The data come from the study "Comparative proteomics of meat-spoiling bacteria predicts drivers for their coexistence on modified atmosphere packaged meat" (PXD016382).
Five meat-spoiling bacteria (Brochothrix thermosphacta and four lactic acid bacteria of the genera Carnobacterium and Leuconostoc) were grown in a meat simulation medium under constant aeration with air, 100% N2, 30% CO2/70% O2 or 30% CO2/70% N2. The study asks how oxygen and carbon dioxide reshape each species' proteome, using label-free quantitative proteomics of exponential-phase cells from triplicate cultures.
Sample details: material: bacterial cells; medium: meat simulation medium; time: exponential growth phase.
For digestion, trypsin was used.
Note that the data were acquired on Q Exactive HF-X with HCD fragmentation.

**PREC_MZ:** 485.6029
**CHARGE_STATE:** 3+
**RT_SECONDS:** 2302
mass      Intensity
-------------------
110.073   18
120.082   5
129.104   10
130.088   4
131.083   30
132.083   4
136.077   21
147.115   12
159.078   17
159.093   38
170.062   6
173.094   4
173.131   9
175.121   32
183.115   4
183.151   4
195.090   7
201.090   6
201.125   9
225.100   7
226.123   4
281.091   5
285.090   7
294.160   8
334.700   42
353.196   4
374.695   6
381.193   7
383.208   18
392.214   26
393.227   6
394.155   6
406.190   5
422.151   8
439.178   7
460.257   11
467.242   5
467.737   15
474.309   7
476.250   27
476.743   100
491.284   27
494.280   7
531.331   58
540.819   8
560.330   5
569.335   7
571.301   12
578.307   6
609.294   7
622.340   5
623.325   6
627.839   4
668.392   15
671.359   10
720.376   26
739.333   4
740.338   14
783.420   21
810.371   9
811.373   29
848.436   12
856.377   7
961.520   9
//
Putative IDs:
1. LSVGHIQPYSTPR, 0.99
PTMs: none; Formula: C65H103N19O19; Mass error: +13.1 ppm; Share of listed intensity explained: 22%; Bond coverage: 9 of 12; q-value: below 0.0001; Observed mass: 1453.787 Da; Order not fixed by the main ion series: G4-H5, S10-P12
Marked peaks: 175.121 -> y1 | 720.376 -> y6 | 136.077 -> Y immonium | 110.073 -> H immonium | 848.436 -> y7 | 460.257 -> y4 | 671.359 -> y12^2 | 173.131 -> a2 | 201.125 -> b2 | 961.520 -> y8 | 294.160 -> int. VGH | 381.193 -> int. SVGH | 494.280 -> b5 | 578.307 -> y10^2 | 623.325 -> y5 | 183.115 -> b2-H2O | 627.839 -> y11^2